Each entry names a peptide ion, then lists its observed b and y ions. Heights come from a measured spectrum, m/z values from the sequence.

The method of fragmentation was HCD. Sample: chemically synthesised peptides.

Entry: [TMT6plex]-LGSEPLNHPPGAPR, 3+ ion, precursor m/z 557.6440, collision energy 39
175.119(2300) = y1
249.145(1600) = y5++
272.172(500) = y2
297.672(3300) = y6++
343.254(700) = b1
366.201(400) = y7++
400.230(1100) = y4
400.276(500) = b2
487.308(1000) = b3
497.283(5497) = y5
528.291(500) = y10++
539.298(700) = b8++
594.336(9999) = y6
616.350(6699) = b4
713.403(1100) = b5
731.395(1000) = y7
826.487(1700) = b6
845.438(700) = y8
940.530(4299) = b7
958.522(400) = y9
1077.589(300) = b8

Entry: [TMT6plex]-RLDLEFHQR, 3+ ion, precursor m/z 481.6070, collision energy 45
175.119(8398) = y1
193.639(3601) = b1++
220.622(1500) = y3++
250.181(300) = b2++
294.156(200) = y4++
303.178(2800) = y2
307.695(9999) = b3++
358.677(500) = y5++
364.237(600) = b4++
386.271(1000) = b1
428.758(3501) = b5++
440.236(2400) = y3
499.355(400) = b2
502.292(600) = b6++
587.305(2400) = y4
614.382(1999) = b3
716.347(1000) = y5
727.466(500) = b4
829.432(800) = y6
856.509(2199) = b5
944.458(500) = y7
1003.577(300) = b6
1057.542(200) = y8

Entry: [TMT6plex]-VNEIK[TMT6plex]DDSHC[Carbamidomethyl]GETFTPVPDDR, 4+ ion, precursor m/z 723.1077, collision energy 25
175.119(800) = y1
251.616(100) = y4++
290.146(2400) = y2
349.677(1200) = y6++
400.201(700) = y7++
499.608(400) = b9+++
502.226(2099) = y4
521.837(100) = b5++
552.952(2099) = b10+++
571.959(1100) = b11+++
579.350(600) = b6++
601.294(200) = y5
614.973(4199) = b12+++
636.864(2900) = b7++
648.656(3999) = b13+++
680.380(900) = b8++
697.679(3100) = b14+++
698.347(9999) = y6
731.361(7299) = b15+++
748.909(2300) = b9++
763.712(400) = b16+++
796.735(1700) = b17+++
799.394(3000) = y7
809.352(1400) = y14++
828.924(200) = b10++
867.428(1999) = b19+++
905.771(400) = b20+++
921.956(600) = b12++
946.463(1700) = y8
972.480(400) = b13++
1046.015(1000) = b14++
1047.510(1600) = y9
1096.538(1500) = b15++
1176.553(200) = y10
1233.575(900) = y11
1393.605(200) = y12

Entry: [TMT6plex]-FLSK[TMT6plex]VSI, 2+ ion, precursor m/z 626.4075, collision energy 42
132.102(500) = y1
219.134(500) = y2
377.239(9999) = b1
467.810(5000) = b4++
490.323(5200) = b2
517.344(1700) = b5++
560.860(1700) = b6++
577.355(3300) = b3
675.460(1600) = y4
762.492(4799) = y5
875.576(5400) = y6

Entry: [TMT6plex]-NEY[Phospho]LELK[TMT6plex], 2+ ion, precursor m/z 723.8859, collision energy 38
344.213(5497) = b1
376.276(9999) = y1
473.256(4599) = b2
489.360(5000) = y2
618.402(2099) = y3
716.285(2300) = b3
731.486(1700) = y4
829.369(1300) = b4
958.412(2800) = b5
974.516(1000) = y5
1071.496(1400) = b6
1103.559(600) = y6

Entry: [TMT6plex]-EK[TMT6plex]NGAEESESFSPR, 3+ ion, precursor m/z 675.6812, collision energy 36
175.119(3200) = y1
272.172(3200) = y2
358.739(1800) = b2++
359.204(3401) = y3
415.760(2800) = b3++
444.271(3200) = b4++
479.790(4699) = b5++
506.272(1100) = y4
544.311(7099) = b6++
593.304(6601) = y5
608.832(7900) = b7++
652.348(4299) = b8++
716.870(9101) = b9++
722.347(1700) = y6
760.386(9999) = b10++
809.379(5497) = y7
830.514(300) = b3
833.915(6401) = y13++
877.436(3999) = b12++
887.535(200) = b4
925.962(5097) = b13++
938.421(4399) = y8
958.572(400) = b5
1067.464(3401) = y9
1087.615(400) = b6
1138.501(1400) = y10
1195.523(2300) = y11
1216.657(300) = b7
1303.689(200) = b8
1309.566(1899) = y12
1432.732(200) = b9
1519.764(200) = b10

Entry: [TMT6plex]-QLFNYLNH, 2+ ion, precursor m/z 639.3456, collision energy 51
156.077(4599) = y1
270.120(400) = y2
358.229(9999) = b1
471.313(6498) = b2
618.381(2900) = b3
732.424(2700) = b4

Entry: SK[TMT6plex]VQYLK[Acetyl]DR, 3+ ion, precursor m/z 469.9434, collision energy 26
175.119(600) = y1
223.152(100) = b2++
272.686(400) = b3++
287.171(700) = y4++
290.146(700) = y2
336.716(900) = b4++
368.703(800) = y5++
418.247(700) = b5++
432.732(500) = y6++
445.297(9999) = b2
460.251(3200) = y3
482.267(300) = y7++
544.366(4099) = b3
573.336(3701) = y4
672.424(1100) = b4
736.399(6899) = y5
835.488(200) = b5
864.457(1200) = y6

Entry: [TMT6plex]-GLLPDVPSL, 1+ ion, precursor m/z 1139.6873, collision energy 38
219.134(300) = y2
287.192(3000) = b1
316.187(1700) = y3
400.276(9999) = b2
415.255(100) = y4
513.360(6498) = b3
610.413(100) = b4
725.440(7997) = b5
824.508(500) = b6

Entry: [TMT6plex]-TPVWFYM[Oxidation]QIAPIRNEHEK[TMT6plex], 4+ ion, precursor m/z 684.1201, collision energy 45
253.163(200) = y2++
321.692(300) = y3++
331.218(6401) = b1
376.276(5297) = y1
417.905(200) = y8+++
428.271(400) = b2
443.235(200) = y5++
505.318(2099) = y2
521.286(200) = y6++
527.339(9999) = b3
577.828(200) = y7++
626.354(2500) = y8++
642.377(1700) = y3
661.873(3000) = y9++
713.418(8300) = b4
718.415(1400) = y10++
771.420(500) = y4
782.444(1000) = y11++
860.487(4399) = b5
885.463(1000) = y5
1023.550(1100) = b6
1251.701(400) = y8

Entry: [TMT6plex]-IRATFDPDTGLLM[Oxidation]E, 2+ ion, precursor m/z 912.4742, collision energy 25
295.096(3300) = y2
343.254(200) = b1
408.180(1999) = y3
499.355(200) = b2
521.264(200) = y4
570.393(100) = b3
573.311(2400) = b8++
578.285(300) = y5
623.835(200) = b9++
652.346(700) = b10++
671.440(100) = b4
679.333(1300) = y6
708.888(3000) = b11++
765.430(4799) = b12++
818.509(400) = b5
838.948(4199) = b13++
891.413(7402) = y8
933.536(9999) = b6
1006.440(100) = y9
1145.615(900) = b8
1246.663(200) = b9
1303.684(100) = b10
1416.768(400) = b11
1529.853(300) = b12